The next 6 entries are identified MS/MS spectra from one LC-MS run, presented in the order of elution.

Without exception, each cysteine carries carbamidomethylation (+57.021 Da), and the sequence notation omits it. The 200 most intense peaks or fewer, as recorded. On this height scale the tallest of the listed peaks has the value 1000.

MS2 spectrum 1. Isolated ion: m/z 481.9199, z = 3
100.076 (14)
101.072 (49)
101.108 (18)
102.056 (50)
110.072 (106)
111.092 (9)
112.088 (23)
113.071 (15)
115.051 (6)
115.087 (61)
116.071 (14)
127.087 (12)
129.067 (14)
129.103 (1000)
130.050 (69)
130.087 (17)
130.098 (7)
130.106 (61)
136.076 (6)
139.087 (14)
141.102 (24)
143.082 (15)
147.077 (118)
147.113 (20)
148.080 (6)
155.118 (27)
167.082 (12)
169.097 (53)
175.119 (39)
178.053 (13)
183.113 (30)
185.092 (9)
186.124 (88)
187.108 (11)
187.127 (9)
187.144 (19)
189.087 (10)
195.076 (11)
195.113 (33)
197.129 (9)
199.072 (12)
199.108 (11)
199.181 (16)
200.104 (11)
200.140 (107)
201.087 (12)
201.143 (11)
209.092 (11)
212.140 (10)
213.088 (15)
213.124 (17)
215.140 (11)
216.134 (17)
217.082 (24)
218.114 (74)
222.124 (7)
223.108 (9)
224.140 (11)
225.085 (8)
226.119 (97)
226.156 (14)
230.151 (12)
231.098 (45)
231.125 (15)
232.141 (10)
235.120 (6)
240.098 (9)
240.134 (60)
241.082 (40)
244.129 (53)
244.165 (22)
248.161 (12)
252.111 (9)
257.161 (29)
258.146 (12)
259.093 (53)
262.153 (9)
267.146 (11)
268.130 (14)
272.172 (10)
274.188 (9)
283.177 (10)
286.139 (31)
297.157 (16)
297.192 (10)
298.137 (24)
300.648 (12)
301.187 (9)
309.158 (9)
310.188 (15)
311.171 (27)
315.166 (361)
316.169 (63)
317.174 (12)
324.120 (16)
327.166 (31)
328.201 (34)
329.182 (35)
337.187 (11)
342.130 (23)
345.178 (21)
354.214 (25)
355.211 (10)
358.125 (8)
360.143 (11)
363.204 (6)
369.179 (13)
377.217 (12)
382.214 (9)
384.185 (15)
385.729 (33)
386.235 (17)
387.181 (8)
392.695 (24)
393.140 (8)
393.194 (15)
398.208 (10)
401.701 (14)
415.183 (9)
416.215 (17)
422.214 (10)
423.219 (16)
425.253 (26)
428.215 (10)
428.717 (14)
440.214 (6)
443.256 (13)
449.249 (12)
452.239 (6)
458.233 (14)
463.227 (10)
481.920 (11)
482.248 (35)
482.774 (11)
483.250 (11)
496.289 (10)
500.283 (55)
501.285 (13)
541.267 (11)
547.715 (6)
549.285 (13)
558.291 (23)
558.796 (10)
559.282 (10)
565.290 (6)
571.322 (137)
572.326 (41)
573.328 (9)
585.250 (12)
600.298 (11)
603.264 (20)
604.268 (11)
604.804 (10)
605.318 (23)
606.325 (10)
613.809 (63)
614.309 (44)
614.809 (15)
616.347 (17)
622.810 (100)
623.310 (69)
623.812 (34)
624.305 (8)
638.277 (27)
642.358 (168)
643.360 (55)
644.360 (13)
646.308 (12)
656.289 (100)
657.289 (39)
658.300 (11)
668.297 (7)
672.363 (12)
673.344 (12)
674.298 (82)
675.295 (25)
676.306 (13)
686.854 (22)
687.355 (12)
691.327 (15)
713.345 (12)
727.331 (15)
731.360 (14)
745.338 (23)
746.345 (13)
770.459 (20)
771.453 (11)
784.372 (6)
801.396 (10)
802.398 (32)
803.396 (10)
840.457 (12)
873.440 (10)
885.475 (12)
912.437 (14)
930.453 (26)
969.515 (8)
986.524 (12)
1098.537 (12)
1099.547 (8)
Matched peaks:
mz,ion
101.072,imm Q
101.108,imm K
102.056,imm E
129.067,y1-H2O
130.050,y1-NH3
147.077,y1
148.080,y1 isotope
183.113,b2-NH3
200.104,y2-H2O
200.140,b2
201.087,y2-NH3
201.143,b2 isotope
218.114,y2
257.161,AGK internal
283.177,GKP internal
297.157,y3-H2O
297.192,KPA internal
298.137,y3-NH3
301.187,a3
311.171,b3-H2O
315.166,y3
316.169,y3 isotope
317.174,y3 2nd isotope
327.166,TDK-H2O internal
328.201,KAAG internal
329.182,b3
342.130,EET-H2O internal
345.178,TDK internal
354.214,AGKP internal
360.143,EET internal
377.217,y8-NH3(2+)
385.729,y8(2+)
392.695,b7-H2O(2+)
393.194,b7-H2O(2+) isotope
401.701,b7(2+)
416.215,TDKA internal
425.253,y4-H2O
428.215,b8-H2O(2+)
440.214,b4-H2O
443.256,y4
481.920,prec(3+)
500.283,y5
501.285,y5 isotope
541.267,b5-H2O
549.285,y11-H2O(2+)
558.291,y11(2+)
558.796,y11(2+) isotope
559.282,b5
565.290,b11(2+)
571.322,y6
572.326,y6 isotope
573.328,y6 2nd isotope
605.318,b12-NH3(2+)
613.809,y12-H2O(2+)
614.309,y12-H2O(2+) isotope
614.809,y12-H2O(2+) 2nd isotope
622.810,y12(2+)
623.310,y12(2+) isotope
623.812,y12(2+) 2nd isotope
642.358,y7
643.360,y7 isotope
644.360,y7 2nd isotope
646.308,a6
656.289,b6-H2O
657.289,b6-H2O isotope
674.298,b6
686.854,y13(2+)
687.355,y13(2+) isotope
770.459,y8
784.372,b7-H2O
802.398,b7
803.396,b7 isotope
873.440,b8
885.475,y9
969.515,y10-NH3
986.524,y10
1098.537,y11-NH3
1099.547,y11-NH3 isotope
Matches:
1) AKEETDKAAGKPAQ 99%
Modified residues: none
Explained intensity: 47%
Order not shown by the fragments: none

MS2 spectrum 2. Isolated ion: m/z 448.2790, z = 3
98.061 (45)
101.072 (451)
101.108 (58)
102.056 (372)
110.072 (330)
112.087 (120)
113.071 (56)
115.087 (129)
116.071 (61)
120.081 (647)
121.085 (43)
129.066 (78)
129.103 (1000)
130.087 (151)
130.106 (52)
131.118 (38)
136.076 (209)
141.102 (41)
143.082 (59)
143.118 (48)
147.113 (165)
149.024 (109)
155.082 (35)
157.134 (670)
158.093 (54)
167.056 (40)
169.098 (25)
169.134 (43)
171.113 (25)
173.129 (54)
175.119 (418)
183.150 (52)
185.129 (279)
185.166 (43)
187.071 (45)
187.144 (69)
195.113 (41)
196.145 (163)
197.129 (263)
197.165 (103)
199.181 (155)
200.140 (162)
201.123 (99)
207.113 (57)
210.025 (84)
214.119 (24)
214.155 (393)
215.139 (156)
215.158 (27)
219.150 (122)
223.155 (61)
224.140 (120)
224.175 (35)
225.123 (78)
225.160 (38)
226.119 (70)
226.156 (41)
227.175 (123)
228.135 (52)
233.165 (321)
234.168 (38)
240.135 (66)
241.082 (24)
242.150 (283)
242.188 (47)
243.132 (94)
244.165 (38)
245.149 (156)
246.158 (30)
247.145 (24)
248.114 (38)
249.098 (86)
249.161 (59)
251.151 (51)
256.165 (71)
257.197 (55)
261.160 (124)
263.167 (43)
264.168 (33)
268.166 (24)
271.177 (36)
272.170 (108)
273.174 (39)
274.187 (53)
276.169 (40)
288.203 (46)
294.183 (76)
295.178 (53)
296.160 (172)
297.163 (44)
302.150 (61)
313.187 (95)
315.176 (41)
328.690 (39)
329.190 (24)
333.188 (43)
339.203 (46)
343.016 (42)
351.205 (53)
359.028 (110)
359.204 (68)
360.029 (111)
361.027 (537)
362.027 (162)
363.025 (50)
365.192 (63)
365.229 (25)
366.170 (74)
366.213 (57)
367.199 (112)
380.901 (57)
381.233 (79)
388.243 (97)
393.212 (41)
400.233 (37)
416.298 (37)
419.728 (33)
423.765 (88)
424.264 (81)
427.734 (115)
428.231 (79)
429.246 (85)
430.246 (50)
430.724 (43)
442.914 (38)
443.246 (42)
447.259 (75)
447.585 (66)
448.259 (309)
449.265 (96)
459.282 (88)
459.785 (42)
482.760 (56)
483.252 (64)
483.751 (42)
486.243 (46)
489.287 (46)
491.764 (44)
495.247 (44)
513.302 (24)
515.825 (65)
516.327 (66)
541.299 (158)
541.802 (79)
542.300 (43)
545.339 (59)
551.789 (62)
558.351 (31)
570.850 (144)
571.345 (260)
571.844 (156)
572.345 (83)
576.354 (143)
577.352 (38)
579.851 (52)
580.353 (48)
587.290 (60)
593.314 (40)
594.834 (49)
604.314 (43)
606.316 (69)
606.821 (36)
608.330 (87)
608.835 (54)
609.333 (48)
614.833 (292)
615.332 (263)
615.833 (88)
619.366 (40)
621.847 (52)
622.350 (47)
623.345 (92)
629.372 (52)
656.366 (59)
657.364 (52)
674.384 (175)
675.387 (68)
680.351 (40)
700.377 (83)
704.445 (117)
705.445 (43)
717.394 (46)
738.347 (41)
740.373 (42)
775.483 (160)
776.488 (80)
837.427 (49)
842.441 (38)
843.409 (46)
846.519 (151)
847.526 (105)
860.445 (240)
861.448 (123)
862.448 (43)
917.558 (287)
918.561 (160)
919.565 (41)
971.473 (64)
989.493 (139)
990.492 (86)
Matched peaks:
mz,ion
101.072,imm Q
101.108,imm K
120.081,imm F
121.085,imm F isotope
129.103,y1-H2O
130.087,y1-NH3
130.106,y1-H2O isotope
147.113,y1
157.134,a2
185.129,b2
214.119,AAA internal
256.165,IAA internal
271.177,AAK internal
276.169,y2-H2O
294.183,y2
295.178,b3-H2O
296.160,b3-NH3
297.163,b3-NH3 isotope
302.150,PGF internal
313.187,b3
351.205,y3
388.243,y7(2+)
423.765,y8(2+)
424.264,y8(2+) isotope
430.246,y4-H2O
459.282,y9(2+)
459.785,y9(2+) isotope
515.825,y10(2+)
516.327,b11-H2O(2+)
571.345,y11-NH3(2+)
571.844,y11-NH3(2+) isotope
572.345,y11-NH3(2+) 2nd isotope
576.354,y5
577.352,y5 isotope
579.851,y11(2+)
580.353,y11(2+) isotope
704.445,y6
705.445,y6 isotope
775.483,y7
776.488,y7 isotope
846.519,y8
847.526,y8 isotope
917.558,y9
918.561,y9 isotope
919.565,y9 2nd isotope
Matches:
1) ALQIAAAKKPGFK 99%
Modified residues: none
Explained intensity: 33%
Order not shown by the fragments: A1-L2, K9-P10

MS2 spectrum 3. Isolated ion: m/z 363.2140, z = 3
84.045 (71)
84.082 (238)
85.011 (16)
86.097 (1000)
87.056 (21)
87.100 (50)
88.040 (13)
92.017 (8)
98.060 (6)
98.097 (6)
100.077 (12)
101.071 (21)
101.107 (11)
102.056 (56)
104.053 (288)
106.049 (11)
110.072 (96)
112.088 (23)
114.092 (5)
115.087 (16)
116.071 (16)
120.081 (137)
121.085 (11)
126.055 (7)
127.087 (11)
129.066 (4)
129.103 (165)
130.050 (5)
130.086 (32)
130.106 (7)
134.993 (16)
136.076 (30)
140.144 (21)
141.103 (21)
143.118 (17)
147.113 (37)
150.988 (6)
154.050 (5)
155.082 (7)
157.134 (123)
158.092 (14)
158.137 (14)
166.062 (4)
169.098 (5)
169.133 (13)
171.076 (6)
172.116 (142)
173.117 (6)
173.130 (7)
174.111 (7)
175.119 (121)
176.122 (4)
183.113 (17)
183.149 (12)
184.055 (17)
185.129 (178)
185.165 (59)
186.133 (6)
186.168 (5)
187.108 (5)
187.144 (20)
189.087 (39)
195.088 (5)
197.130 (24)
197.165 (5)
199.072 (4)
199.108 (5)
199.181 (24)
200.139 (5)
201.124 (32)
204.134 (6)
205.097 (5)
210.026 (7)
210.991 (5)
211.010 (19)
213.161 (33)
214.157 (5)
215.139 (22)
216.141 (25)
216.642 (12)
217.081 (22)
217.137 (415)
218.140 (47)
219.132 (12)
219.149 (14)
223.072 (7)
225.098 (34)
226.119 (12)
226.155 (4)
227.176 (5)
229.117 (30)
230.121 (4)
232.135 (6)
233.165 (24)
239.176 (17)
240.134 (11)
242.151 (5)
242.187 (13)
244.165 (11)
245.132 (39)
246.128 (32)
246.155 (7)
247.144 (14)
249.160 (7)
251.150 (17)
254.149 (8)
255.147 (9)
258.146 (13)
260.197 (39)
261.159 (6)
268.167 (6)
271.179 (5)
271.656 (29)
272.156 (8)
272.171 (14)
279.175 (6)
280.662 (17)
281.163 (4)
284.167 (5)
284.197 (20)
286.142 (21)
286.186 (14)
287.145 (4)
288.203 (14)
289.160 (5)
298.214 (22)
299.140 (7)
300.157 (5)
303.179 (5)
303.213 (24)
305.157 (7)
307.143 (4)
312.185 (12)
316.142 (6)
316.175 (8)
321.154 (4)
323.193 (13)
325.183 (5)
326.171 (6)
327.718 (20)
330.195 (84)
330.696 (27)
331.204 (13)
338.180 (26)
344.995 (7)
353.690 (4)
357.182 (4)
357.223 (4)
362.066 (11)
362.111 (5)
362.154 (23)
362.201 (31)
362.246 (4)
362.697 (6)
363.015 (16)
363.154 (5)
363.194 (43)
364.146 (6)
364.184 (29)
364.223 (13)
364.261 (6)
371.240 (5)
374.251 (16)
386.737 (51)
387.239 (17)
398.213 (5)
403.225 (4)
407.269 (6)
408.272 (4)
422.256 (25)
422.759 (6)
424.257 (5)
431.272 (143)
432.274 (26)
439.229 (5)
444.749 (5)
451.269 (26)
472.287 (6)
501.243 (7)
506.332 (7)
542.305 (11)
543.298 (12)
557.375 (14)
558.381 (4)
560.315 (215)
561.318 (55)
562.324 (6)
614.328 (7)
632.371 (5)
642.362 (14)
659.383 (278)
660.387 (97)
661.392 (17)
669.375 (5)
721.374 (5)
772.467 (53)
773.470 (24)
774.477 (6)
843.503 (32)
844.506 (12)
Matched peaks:
mz,ion
84.045,imm E-H2O
84.082,imm K-NH3
86.097,imm L/I
87.100,imm L/I isotope
101.071,GA-CO internal
101.107,imm K
102.056,imm E
104.053,imm M
112.088,imm R-NH3
129.066,GA internal
157.134,IA-CO internal
158.092,y1-NH3
158.137,IA-CO internal isotope
175.119,y1
176.122,y1 isotope
185.129,IA internal
185.165,LV-CO internal
186.133,IA internal isotope
186.168,LV-CO internal isotope
200.139,AK internal
201.124,VE-CO internal
213.161,LV internal
216.141,y4(2+)
216.642,y4(2+) isotope
217.137,a2
218.140,a2 isotope
229.117,VE internal
230.121,VE internal isotope
245.132,b2
271.656,y5-H2O(2+)
272.156,y5-H2O(2+) isotope
280.662,y5(2+)
281.163,y5(2+) isotope
284.197,ALV internal
286.142,VEG internal
286.186,y2-NH3
287.145,VEG internal isotope
298.214,IAL internal
303.213,y2
330.195,y6(2+)
330.696,y6(2+) isotope
357.223,y3-NH3
374.251,y3
386.737,y7(2+)
387.239,y7(2+) isotope
422.256,y8(2+)
422.759,y8(2+) isotope
431.272,y4
432.274,y4 isotope
542.305,y5-H2O
560.315,y5
561.318,y5 isotope
562.324,y5 2nd isotope
642.362,y6-NH3
659.383,y6
660.387,y6 isotope
661.392,y6 2nd isotope
772.467,y7
773.470,y7 isotope
774.477,y7 2nd isotope
843.503,y8
844.506,y8 isotope
Matches:
1) MIALVEGAKR 99%
Modified residues: none
Explained intensity: 67%
Order not shown by the fragments: M1-I2

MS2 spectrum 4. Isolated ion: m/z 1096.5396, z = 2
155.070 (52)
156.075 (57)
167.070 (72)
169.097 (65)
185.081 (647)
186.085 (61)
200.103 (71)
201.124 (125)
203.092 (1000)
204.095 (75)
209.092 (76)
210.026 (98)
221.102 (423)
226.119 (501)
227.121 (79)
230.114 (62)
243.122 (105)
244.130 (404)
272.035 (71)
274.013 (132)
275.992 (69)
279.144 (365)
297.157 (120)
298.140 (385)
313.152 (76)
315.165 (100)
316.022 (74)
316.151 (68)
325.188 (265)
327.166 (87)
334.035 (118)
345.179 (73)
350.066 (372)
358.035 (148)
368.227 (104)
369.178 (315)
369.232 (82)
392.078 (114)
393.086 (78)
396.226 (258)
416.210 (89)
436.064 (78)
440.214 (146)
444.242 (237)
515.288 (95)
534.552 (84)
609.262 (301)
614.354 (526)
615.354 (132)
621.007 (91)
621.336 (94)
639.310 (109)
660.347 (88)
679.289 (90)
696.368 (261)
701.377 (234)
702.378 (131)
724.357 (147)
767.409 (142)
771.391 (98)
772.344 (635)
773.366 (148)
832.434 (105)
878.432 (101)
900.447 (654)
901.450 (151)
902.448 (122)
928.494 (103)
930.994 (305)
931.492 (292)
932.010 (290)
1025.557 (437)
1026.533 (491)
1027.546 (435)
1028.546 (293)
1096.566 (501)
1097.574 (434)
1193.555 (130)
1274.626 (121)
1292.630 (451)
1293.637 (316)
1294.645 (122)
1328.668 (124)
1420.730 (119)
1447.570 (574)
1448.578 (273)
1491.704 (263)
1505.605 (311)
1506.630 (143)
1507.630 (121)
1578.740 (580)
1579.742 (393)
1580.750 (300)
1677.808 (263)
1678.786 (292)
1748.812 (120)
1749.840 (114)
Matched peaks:
mz,ion
201.124,b2
298.140,b3-H2O
315.165,DKA internal
316.151,b3
327.166,TDK-H2O internal
345.179,TDK internal
369.178,PAEA internal
440.214,PAEAA internal
444.242,b4
515.288,b5
614.354,b6
615.354,b6 isotope
701.377,b7
702.378,b7 isotope
772.344,y8
900.447,y9
901.450,y9 isotope
902.448,y9 2nd isotope
1193.555,b11
1274.626,b12-H2O
1292.630,b12
1293.637,b12 isotope
1294.645,b12 2nd isotope
1420.730,b13
1491.704,y14
1578.740,y15
1579.742,y15 isotope
1580.750,y15 2nd isotope
1677.808,y16
1748.812,y17
Matches:
1) VTDKAVSYEEAVKPAEAAQAD 90%
Modified residues: none
Explained intensity: 35%
Order not shown by the fragments: V1-T2, Y8-A11, P14-D21

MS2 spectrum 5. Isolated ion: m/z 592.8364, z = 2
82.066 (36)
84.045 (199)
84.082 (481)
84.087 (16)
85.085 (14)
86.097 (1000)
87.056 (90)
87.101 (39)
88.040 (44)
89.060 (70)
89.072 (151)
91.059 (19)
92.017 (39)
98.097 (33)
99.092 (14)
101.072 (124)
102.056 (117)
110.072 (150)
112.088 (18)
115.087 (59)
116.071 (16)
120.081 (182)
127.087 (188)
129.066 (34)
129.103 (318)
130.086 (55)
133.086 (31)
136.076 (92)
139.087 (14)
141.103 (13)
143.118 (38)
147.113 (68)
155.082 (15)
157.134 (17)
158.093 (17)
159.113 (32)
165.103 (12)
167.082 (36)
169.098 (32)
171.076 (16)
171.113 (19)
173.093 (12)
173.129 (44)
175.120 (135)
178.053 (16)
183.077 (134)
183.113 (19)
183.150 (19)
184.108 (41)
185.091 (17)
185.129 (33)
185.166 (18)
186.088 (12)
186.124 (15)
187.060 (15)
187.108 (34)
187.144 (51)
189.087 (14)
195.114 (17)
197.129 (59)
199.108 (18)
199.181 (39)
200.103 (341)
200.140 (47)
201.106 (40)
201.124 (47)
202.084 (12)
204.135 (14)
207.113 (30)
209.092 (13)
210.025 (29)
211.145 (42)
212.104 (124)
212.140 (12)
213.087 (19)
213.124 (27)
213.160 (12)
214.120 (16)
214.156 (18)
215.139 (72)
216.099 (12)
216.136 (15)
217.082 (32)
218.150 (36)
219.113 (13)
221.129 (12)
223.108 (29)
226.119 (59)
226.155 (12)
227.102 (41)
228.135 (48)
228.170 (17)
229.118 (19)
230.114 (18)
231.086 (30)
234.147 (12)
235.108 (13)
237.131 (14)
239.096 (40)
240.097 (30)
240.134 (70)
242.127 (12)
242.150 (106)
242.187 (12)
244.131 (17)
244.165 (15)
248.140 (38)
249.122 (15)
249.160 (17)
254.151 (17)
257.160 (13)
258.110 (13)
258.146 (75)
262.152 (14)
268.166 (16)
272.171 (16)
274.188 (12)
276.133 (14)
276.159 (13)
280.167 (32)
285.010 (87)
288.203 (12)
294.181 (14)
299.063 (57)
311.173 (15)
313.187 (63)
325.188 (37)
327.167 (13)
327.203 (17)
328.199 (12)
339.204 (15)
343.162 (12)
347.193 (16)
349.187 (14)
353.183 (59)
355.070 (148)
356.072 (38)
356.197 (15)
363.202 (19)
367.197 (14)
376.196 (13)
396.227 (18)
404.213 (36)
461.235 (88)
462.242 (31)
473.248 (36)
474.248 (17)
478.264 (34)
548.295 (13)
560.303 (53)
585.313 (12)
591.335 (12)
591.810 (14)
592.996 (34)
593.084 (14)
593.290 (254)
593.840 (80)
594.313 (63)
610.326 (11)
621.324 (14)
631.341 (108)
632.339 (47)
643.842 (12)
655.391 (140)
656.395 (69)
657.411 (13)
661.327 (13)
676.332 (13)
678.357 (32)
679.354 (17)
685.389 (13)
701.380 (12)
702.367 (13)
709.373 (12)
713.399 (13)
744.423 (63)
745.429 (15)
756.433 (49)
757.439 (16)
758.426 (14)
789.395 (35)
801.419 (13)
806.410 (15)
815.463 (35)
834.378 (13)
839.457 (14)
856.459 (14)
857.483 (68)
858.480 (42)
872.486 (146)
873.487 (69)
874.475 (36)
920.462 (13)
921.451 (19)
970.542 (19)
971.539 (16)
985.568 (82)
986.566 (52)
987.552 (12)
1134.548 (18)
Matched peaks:
mz,ion
84.045,imm E-H2O
84.082,imm K-NH3
85.085,imm K-NH3 isotope
86.097,imm L/I
87.101,imm L/I isotope
101.072,imm Q
102.056,imm E
129.103,y1-H2O
130.086,y1-NH3
147.113,y1
183.077,b2-NH3
186.088,GGA internal
200.103,b2
201.106,b2 isotope
214.120,VGG internal
228.135,AVG internal
240.097,GAE-H2O internal
242.150,LGA internal
258.110,GAE internal
258.146,y2-H2O
276.159,y2
313.187,b3
347.193,y3
353.183,b4-NH3
404.213,y4
461.235,y5
462.242,y5 isotope
560.303,y6
631.341,y7
632.339,y7 isotope
744.423,y8
745.429,y8 isotope
815.463,y9
872.486,y10
873.487,y10 isotope
985.568,y11
986.566,y11 isotope
Matches:
1) AQLGALAVGGAEK 99%
Modified residues: none
Explained intensity: 44%
Order not shown by the fragments: A1-Q2

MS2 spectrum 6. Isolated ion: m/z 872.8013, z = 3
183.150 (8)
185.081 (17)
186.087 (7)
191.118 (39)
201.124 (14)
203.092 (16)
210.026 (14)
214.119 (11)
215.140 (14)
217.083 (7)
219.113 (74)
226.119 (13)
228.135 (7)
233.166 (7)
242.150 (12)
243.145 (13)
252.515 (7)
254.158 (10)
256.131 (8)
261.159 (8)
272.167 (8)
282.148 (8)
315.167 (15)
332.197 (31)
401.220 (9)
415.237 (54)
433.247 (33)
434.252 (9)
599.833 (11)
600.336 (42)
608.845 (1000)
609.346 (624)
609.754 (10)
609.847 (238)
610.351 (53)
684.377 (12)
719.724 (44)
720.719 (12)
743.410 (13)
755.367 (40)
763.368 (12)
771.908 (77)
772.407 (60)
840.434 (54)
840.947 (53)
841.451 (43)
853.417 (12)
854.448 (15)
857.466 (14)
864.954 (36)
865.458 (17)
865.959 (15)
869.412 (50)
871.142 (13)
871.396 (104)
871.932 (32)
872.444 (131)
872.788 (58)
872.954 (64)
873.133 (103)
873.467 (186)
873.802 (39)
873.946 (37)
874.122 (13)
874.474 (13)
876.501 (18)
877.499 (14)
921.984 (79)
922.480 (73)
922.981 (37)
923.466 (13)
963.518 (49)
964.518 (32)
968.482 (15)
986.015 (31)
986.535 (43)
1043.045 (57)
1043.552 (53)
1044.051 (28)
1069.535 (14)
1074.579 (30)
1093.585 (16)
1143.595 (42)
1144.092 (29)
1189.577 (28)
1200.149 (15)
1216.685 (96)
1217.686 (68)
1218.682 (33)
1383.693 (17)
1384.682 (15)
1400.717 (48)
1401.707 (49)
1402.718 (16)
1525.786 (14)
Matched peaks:
mz,ion
191.118,a2
201.124,TV internal
214.119,VN internal
215.140,IT internal
219.113,b2
233.166,FI-CO internal
243.145,NK internal
261.159,FI internal
315.167,TVN internal
332.197,b3
415.237,b4-H2O
433.247,b4
434.252,b4 isotope
599.833,y11-H2O(2+)
600.336,y11-NH3(2+)
608.845,y11(2+)
609.346,y11(2+) isotope
609.847,y11(2+) 2nd isotope
610.351,y11(2+) 3rd isotope
771.908,y14(2+)
772.407,y14(2+) isotope
864.954,y16(2+)
865.458,y16(2+) isotope
865.959,y16(2+) 2nd isotope
876.501,y8
877.499,y8 isotope
921.984,y17(2+)
922.480,y17(2+) isotope
922.981,y17(2+) 2nd isotope
963.518,y9
964.518,y9 isotope
986.015,y18(2+)
1043.045,y19(2+)
1043.552,y19(2+) isotope
1044.051,y19(2+) 2nd isotope
1074.579,b10
1216.685,y11
1217.686,y11 isotope
1218.682,y11 2nd isotope
1383.693,b13-NH3
1400.717,b13
1525.786,y14-NH3
Matches:
1) AFITVNKNSVPNDPRSPFVTSGLR 90%
Modified residues: none
Explained intensity: 67%
Order not shown by the fragments: A1-F2, S9-V10, P11-D13, P14-R15, P17-R24

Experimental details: Enzymatic digestion was performed using trypsin. Instrument: Q Exactive HF (fragmentation by HCD).